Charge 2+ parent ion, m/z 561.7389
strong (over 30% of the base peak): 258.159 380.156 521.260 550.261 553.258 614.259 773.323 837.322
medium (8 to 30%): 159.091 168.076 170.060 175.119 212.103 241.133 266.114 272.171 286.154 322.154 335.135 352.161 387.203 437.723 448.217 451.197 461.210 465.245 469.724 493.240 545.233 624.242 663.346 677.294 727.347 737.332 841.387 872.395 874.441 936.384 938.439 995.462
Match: WVC[Carbamidomethyl]EM[Oxidation]EPR [almost certain, 99%]
Precursor mass error: -0.1 ppm | Bonds covered: 5 of 7 | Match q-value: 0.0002 | Observed mass: 1121.463 Da | Order not fixed by the main ion series: E4-E6
Matched peaks:
159.091,imm. W
175.119,y1
258.159,a2
266.114,y4-NH3^2
272.171,y2
286.154,b2
677.294,y5
773.323,y6-CH4SO
837.322,y6
872.395,y7-CH4SO
936.384,y7
Probable co-eluting peptide: QGPNIYEM[Oxidation]R (2+), giving y2 322.154, y3 451.197, y4 614.259, y5 727.347, y6 841.387, y7 938.439, y8 995.462

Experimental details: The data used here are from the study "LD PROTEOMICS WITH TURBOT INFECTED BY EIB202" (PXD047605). The sample analysed here came from Scophthalmus maximus. Conditions of this sample: material: liver lipid droplets; time: 48 hours post-injection; treatment: PBS injection (control). The digestion used trypsin. Fragmentation was carried out by HCD, with Q Exactive HF as the instrument.